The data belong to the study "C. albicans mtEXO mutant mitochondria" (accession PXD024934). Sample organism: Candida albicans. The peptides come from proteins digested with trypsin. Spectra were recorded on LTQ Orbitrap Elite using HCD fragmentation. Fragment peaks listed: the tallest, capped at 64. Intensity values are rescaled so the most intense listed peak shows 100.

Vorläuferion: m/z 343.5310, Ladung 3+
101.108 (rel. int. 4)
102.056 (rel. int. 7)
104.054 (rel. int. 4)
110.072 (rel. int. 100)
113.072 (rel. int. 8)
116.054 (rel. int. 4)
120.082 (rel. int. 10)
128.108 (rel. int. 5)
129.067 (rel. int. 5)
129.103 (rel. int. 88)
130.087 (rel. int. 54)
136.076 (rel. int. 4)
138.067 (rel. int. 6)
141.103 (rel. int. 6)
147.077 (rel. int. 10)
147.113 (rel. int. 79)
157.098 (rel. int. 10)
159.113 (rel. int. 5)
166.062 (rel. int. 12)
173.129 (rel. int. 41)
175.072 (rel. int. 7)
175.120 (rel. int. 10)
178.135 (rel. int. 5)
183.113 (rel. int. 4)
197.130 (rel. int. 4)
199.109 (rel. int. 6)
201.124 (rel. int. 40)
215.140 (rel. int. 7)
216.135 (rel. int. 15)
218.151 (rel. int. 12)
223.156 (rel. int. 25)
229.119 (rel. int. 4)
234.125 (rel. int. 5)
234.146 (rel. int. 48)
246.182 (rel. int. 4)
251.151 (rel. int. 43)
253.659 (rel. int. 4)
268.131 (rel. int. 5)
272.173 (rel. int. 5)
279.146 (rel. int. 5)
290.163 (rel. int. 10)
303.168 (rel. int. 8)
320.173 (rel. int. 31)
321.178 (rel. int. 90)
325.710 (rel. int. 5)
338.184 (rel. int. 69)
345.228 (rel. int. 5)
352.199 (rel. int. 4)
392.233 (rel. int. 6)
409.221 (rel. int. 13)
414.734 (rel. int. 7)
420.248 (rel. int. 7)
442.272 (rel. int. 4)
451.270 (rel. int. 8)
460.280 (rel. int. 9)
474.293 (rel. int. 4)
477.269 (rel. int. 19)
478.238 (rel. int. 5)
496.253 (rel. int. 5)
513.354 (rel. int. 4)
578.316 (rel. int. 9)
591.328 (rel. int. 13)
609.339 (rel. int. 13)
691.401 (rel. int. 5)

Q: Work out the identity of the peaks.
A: immonium K (101.11), immonium H (110.07), y(1)-H2O (129.10), y(1)-NH3 (130.09), int SS-CO (147.08), y(1) (147.11), int GV (157.10), a(2) (173.13), int SS (175.07), b(2)-H2O (183.11), int IT-H2O (197.13), b(2) (201.12), int IT (215.14), y(2)-H2O (216.14), int IH-CO (223.16), y(2) (234.15), int IH (251.15), y(3)-H2O (303.17), b(3)-H2O (320.17), y(3) (321.18), b(3) (338.18), int HIT (352.20), int HITG (409.22), y(8)^2 (414.73), y(4) (420.25), b(4) (451.27), y(5) (477.27), y(6) (578.32), b(6)-H2O (591.33), b(6) (609.34), y(7) (691.40)

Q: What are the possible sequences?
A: SIHITGVSSK (confidence 99%)

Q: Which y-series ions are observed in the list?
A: y1, y2, y3, y4, y5, y6, y7 and y8.

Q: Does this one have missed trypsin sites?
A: None present.

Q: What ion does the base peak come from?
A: What appears at m/z 110.072 is immonium H, namely the immonium ion of histidine.